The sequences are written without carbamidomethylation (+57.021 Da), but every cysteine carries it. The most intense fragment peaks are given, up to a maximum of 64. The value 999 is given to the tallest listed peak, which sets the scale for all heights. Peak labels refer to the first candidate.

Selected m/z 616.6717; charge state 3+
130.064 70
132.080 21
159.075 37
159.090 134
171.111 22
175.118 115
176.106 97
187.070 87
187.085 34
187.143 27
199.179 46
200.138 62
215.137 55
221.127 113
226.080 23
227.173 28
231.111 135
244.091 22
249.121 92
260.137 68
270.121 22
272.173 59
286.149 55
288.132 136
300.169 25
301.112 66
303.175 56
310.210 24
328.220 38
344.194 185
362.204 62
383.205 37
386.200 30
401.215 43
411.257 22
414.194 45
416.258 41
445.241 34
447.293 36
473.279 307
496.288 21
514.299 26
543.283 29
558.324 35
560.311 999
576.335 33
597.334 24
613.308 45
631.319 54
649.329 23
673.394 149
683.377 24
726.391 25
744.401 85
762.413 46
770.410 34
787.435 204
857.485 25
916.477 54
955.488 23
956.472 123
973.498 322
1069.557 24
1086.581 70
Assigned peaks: 175.118: y1 +R | 303.175: y2 +Q | 416.258: y3 +L | 473.279: y4 +G | 560.311: y5 +S | 673.394: y6 +I | 787.435: y7 +N | 916.477: y8 +E | 973.498: y9 +G | 1086.581: y10 +I | 249.121: b2 +FT | 362.204: b3 +L | 576.335: b5 +IT | 762.413: b6 +W | 286.149: y2-NH3 | 543.283: y5-NH3 | 770.410: y7-NH3 | 955.488: y9-H2O | 956.472: y9-NH3 | 1069.557: y10-NH3 | 231.111: b2-H2O | 344.194: b3-H2O | 558.324: b5-H2O | 744.401: b6-H2O | 857.485: b7-H2O | 221.127: a2 | 159.075: internal GE-CO | 171.111: internal IG | 187.070: internal GE | 187.143: internal TL-CO | 199.179: internal LI-CO | 215.137: internal TL | 226.080: internal EN-H2O | 227.173: internal LI | 244.091: internal EN | 260.137: internal TW-CO | 270.121: internal TW-H2O | 272.173: internal WI-CO | 288.132: internal TW | 300.169: internal WI | 301.112: internal GEN | 310.210: internal TLI-H2O | 328.220: internal TLI | 383.205: internal ITW-H2O | 386.200: internal SGLQ | 401.215: internal ITW | 414.194: internal IGEN | 514.299: internal LITW | 159.090: Imm-W
Match: FTLITWIGENISGLQR
Reliability: 0.99
Mods: none | Elemental formula: C85H134N22O24 | Calculated monoisotopic mass: 1846.9941 Da | Precursor mass error: -0.5 ppm | Matched intensity: 88% | Bond coverage: 13 of 15 | Taxon: Sparus aurata | Precursor neutral mass: 1846.993 Da | Order not shown by the fragments: F1-T2, I4-T5

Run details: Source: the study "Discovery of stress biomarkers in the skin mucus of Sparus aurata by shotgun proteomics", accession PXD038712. The biological source of the sample is Sparus aurata. Conditions of this sample: material: skin mucus; treatment: hypoxia. The sample was digested using trypsin. The data come from Q Exactive.